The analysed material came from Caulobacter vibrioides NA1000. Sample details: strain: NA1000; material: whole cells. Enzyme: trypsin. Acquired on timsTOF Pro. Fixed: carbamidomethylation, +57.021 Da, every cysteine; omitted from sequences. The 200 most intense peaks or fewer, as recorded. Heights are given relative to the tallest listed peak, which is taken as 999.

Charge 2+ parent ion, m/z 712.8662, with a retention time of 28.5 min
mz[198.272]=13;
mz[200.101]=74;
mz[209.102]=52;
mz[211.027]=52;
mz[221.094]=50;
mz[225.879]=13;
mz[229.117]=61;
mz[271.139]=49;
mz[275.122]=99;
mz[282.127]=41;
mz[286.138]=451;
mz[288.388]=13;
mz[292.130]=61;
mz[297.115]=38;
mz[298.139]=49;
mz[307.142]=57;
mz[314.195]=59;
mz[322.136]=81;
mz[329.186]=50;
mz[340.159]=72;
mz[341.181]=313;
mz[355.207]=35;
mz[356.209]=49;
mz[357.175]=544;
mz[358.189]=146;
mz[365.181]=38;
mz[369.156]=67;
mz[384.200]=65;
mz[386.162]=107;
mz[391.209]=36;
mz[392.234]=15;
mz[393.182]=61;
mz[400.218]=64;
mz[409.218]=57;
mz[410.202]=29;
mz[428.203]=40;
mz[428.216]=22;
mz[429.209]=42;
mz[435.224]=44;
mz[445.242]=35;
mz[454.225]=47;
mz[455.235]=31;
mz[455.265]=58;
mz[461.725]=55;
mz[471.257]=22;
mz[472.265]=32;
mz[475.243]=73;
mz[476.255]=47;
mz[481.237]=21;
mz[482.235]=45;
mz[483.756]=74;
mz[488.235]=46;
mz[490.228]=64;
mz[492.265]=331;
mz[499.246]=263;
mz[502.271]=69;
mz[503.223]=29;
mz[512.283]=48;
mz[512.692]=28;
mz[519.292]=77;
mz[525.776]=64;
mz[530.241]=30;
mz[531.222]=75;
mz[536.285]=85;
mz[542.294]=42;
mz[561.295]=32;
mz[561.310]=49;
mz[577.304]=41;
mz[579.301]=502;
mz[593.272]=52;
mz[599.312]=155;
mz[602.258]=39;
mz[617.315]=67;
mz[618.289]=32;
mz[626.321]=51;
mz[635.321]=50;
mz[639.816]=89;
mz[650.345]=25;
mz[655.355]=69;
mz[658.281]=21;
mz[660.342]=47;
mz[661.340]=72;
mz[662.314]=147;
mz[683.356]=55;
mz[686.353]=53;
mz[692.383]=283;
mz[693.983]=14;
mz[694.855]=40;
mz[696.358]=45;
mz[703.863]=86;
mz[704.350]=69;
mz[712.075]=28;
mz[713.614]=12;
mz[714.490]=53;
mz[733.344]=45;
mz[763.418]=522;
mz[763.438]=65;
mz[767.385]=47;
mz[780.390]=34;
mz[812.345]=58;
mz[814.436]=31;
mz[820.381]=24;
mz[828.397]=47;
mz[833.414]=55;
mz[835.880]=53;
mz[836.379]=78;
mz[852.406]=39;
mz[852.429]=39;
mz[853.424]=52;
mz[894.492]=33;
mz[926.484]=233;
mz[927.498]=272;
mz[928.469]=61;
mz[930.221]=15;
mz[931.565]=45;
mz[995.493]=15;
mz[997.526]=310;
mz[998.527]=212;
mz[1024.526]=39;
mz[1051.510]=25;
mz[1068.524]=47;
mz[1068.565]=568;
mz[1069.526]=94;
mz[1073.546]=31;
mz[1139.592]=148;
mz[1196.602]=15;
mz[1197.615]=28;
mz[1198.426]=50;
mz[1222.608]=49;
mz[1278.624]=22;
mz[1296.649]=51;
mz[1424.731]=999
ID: DLGAAAYAISHHAK (99%)
PTMs: none | Calculated monoisotopic mass: 1423.7208 Da | Precursor error: -2.1 ppm | Share of listed intensity explained: 57% | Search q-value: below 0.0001 | From protein: FAD-dependent dehydrogenase (CCNA_01490, A0A0H3C7H0) | Position in protein: 317-330 | Species: Caulobacter vibrioides | Residues the ladder does not order: H12-A13
Assigned peaks: precursor at 1424.731 | y10 at 1068.565 | b4 at 357.175 | y7 at 763.418 | y5 at 579.301 | b3 at 286.138 | y4 at 492.265 | y9 at 997.526 | y6 at 692.383 | b6 at 499.246 | y8 at 926.484 | y9 iso1 at 998.527 | y11 at 1139.592 | b7 at 662.314 | int. HH at 275.122 | b13²⁺ at 639.816 | precursor-H2O²⁺ at 703.863 | int. GAA at 200.101 | y4-NH3 at 475.243 | y13²⁺ at 655.355 | precursor-NH3²⁺ at 704.350 | a5 at 400.218 | y10-H2O²⁺ at 525.776 | b2 at 229.117 | int. AISH at 409.218 | int. HA at 209.102 | int. GAAA at 271.139 | b8 at 733.344 | int. YAIS at 435.224 | y3 at 355.207 | y5-H2O at 561.295 | y8-NH3²⁺ at 455.235 | b5-H2O at 410.202 | b5 at 428.216 | a6 at 471.257 | b13 at 1278.624 | b6-H2O at 481.237 | y12 at 1196.602